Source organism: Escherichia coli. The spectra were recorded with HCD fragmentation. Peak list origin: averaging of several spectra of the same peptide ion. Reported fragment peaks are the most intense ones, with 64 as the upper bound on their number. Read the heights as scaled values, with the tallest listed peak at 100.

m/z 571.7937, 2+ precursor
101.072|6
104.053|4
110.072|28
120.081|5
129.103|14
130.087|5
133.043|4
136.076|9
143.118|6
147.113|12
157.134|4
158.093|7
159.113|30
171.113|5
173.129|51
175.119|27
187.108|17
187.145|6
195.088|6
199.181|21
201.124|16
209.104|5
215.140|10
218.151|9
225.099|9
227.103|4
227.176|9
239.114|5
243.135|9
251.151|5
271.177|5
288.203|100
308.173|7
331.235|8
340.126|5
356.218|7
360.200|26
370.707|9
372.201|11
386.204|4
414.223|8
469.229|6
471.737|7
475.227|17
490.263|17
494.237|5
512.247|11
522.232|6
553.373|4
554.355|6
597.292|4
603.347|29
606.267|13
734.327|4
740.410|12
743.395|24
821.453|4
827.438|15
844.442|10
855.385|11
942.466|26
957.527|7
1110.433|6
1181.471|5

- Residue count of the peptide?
  10 residues in total.

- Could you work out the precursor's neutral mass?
  The m/z less the proton mass (1.00728), all multiplied by 2, is 1141.573 Da.

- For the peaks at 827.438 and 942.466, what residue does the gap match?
  The separation is 115.028, consistent with aspartate (D) at residue mass 115.027.

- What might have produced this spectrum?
  SLDSHLSDLR (99%)

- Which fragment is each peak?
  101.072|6 ?
104.053|4 ?
110.072|28 imm. H
120.081|5 ?
129.103|14 ?
130.087|5 ?
133.043|4 ?
136.076|9 ?
143.118|6 ?
147.113|12 ?
157.134|4 ?
158.093|7 y1-NH3
159.113|30 ?
171.113|5 ?
173.129|51 a2
175.119|27 y1
187.108|17 ?
187.145|6 ?
195.088|6 ?
199.181|21 ?
201.124|16 b2
209.104|5 ?
215.140|10 ?
218.151|9 ?
225.099|9 SH internal
227.103|4 ?
227.176|9 ?
239.114|5 ?
243.135|9 ?
251.151|5 HL internal
271.177|5 y2-NH3
288.203|100 y2
308.173|7 ?
331.235|8 ?
340.126|5 DSH internal
356.218|7 ?
360.200|26 ?
370.707|9 y6^2+
372.201|11 ?
386.204|4 y3-NH3
414.223|8 y7^2+
469.229|6 ?
471.737|7 y8^2+
475.227|17 ?
490.263|17 y4
494.237|5 ?
512.247|11 ?
522.232|6 b5-H2O
553.373|4 ?
554.355|6 ?
597.292|4 ?
603.347|29 y5
606.267|13 ?
734.327|4 ?
740.410|12 y6
743.395|24 ?
821.453|4 ?
827.438|15 y7
844.442|10 ?
855.385|11 b8
942.466|26 y8
957.527|7 ?
1110.433|6 ?
1181.471|5 ?

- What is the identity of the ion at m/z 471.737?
  The peak at m/z 471.737 is y8^2+: the last 8 residues (DSHLSDLR), charge 2+.

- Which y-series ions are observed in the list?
  y1, y2, y4, y5, y6, y7 and y8.